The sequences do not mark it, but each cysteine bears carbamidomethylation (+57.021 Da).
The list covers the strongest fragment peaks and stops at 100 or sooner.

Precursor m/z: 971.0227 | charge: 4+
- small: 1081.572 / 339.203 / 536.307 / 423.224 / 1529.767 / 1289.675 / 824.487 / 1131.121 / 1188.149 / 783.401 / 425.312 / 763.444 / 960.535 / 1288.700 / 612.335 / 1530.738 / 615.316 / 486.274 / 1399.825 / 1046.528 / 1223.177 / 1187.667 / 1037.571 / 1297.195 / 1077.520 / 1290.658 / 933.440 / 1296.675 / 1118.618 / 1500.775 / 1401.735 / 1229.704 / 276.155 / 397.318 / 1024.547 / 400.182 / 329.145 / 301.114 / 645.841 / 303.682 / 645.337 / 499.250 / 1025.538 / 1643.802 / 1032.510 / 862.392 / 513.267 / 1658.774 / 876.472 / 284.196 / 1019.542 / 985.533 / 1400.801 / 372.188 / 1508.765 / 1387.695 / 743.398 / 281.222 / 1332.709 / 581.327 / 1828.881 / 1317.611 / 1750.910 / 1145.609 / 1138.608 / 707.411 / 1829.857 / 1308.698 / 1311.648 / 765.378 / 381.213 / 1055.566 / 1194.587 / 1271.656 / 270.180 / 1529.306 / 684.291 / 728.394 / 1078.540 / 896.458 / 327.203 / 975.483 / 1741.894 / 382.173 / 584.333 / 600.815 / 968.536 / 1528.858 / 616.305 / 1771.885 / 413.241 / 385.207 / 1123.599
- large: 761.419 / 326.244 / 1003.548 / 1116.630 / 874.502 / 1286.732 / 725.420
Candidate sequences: unidentified
Observed mass: 3880.062 Da

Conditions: The sample was obtained from Streptococcus mutans serotype C. Sample details: material: cytoplasmic membrane; medium: Terleckyj defined medium; genotype: wild type. Cleaved with trypsin. Spectrometer: Q Exactive HF.